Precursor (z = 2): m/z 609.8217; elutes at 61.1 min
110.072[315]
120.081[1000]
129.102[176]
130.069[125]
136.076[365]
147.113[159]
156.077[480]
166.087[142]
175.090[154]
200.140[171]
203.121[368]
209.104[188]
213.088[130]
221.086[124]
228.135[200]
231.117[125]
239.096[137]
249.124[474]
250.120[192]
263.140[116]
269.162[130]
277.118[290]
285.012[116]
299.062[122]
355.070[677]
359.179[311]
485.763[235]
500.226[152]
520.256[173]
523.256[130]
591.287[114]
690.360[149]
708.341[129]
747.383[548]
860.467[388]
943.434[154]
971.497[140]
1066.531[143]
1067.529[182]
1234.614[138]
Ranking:
1) MVQIGGINC(+57.02)VK, 99%
Mass error: +2.3 ppm
Matched intensity: 29%
Cleavages seen: 6 of 10
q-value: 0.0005
Precursor neutral mass: 1217.629 Da
Cleavage: one end was not made by the enzyme
Order taken from the database: M1-V2, G6-I7, N8-V10
Peak identities:
129.102 → y(1)-H2O
147.113 → y(1)
203.121 → a(2)
228.135 → internal-IGG
231.117 → b(2)
359.179 → b(3)
520.256 → y(4)
690.360 → y(6)
747.383 → y(7)
860.467 → y(8)
971.497 → y(9)-NH3

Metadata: Organism: Danio rerio. Recorded for this sample: material: gut; genotype: wild type. Protein digestion was performed with trypsin. Instrument and fragmentation method: Orbitrap Exploris 480, HCD.